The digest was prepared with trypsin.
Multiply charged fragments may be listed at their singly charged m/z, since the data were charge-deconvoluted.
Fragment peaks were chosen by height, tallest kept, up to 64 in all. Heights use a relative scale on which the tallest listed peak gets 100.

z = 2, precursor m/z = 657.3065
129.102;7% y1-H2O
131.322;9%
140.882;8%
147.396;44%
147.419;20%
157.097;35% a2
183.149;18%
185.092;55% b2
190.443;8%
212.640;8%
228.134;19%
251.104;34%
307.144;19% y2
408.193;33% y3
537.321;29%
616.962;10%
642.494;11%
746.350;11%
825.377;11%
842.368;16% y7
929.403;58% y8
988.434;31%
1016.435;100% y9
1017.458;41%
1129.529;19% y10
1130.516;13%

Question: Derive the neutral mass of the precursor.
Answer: 1312.598 Da, the result of (m/z minus 1.00728) times 2.

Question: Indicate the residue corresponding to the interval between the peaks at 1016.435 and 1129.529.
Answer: Taking the difference yields 113.094, in agreement with leucine or isoleucine (L/I), residue mass 113.084.

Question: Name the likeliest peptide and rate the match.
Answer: SPLSSSAEFTC(+57.02)K
Probability correct: 0.99

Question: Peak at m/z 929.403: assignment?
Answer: m/z 929.403 is y8: the last 8 residues (SSAEFTCK), charge 1+.

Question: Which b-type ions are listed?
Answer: b2.

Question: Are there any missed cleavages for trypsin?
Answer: Missed cleavages: none.